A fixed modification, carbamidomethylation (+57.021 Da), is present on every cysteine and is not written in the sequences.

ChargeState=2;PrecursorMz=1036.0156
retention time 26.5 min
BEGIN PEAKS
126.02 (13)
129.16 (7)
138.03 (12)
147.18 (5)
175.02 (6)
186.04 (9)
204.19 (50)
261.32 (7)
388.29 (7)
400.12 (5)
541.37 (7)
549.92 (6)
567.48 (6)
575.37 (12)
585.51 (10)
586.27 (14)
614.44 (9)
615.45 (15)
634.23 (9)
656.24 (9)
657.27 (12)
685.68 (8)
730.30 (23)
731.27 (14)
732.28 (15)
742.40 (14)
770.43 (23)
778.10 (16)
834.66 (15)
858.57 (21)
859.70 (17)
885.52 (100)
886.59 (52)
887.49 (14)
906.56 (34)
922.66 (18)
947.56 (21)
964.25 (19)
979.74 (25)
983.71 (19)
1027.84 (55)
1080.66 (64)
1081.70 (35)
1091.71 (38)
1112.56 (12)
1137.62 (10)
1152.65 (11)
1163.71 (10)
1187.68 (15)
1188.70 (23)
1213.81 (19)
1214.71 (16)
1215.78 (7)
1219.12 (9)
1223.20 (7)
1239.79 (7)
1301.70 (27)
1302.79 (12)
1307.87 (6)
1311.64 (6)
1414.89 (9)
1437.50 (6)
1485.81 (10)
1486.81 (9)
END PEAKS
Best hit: KEAAWAISNATSGGSHDQIK
Probability: 90%
PTMs: none
Precursor error: +1.7 ppm
Share of listed intensity explained: 17%
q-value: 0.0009
Order not fixed by the main ion series: K1-A4, S8-D17
Peak annotations: 147.18: y1 | 388.29: y3 | 1301.70: y13 | 1414.89: y14 | 1485.81: y15 | 400.12: b4 | 586.27: b5 | 657.27: b6 | 770.43: b7 | 906.56: b18++ | 129.16: y1-H2O | 742.40: a7 | 1302.79: y13 M+1 | 1486.81: y15 M+1

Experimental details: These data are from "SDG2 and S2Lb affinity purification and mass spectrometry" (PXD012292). Species of origin: Arabidopsis thaliana. Recorded for this sample: material: seedlings; time: 10 days old. The peptides come from proteins digested with trypsin. What were the spectra measured on? Orbitrap Fusion. Fragment m/z values are accurate only to about 0.5.